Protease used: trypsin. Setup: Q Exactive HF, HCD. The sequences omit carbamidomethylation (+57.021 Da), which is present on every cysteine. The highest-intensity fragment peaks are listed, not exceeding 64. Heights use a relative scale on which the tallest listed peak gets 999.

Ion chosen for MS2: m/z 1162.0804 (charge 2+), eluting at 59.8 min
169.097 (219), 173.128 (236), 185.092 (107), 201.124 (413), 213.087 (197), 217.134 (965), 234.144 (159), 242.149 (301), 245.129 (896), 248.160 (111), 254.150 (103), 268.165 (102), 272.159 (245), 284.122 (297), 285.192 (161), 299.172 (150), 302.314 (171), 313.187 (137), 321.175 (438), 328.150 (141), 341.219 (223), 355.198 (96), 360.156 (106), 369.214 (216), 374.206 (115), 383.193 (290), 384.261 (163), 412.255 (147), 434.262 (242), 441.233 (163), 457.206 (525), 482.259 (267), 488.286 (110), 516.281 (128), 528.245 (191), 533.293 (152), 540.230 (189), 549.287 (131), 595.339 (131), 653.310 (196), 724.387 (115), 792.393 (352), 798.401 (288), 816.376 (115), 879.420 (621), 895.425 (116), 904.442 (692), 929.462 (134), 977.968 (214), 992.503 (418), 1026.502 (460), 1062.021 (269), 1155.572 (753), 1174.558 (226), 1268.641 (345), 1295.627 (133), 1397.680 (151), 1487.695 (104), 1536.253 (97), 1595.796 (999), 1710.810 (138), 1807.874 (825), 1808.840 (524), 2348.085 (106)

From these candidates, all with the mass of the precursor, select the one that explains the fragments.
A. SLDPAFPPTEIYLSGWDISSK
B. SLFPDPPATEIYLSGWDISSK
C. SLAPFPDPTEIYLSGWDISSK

Pick C, SLAPFPDPTEIYLSGWDISSK. Series b and y, matched ions: 14 for A, 12 for B and 22 for C.

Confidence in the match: 99%
Interpreted peaks: y2+ at 234.144, y3+ at 321.175, y4+ at 434.262, y5+ at 549.287, y7+ at 792.393, y8+ at 879.420, y9+ at 992.503, y10+ at 1155.572, y11+ at 1268.641, y12+ at 1397.680, y14+ at 1595.796, y14++ at 798.401, y15+ at 1710.810, y16+ at 1807.874, y16++ at 904.442, y17++ at 977.968, y18++ at 1026.502, y19++ at 1062.021, b2+ at 201.124, b3+ at 272.159, b4+ at 369.214, b5+ at 516.281, y16-H2O++ at 895.425, b3-H2O+ at 254.150, a2+ at 173.128, a4+ at 341.219, a5+ at 488.286, int AP at 169.097, int PD-CO at 185.092, int PD at 213.087, int PF-CO at 217.134, int PF at 245.129, int PTE at 328.150, int FPD at 360.156, int PTEI at 441.233, int PFPD at 457.206, int PDPTE at 540.230, int PDPTEI at 653.310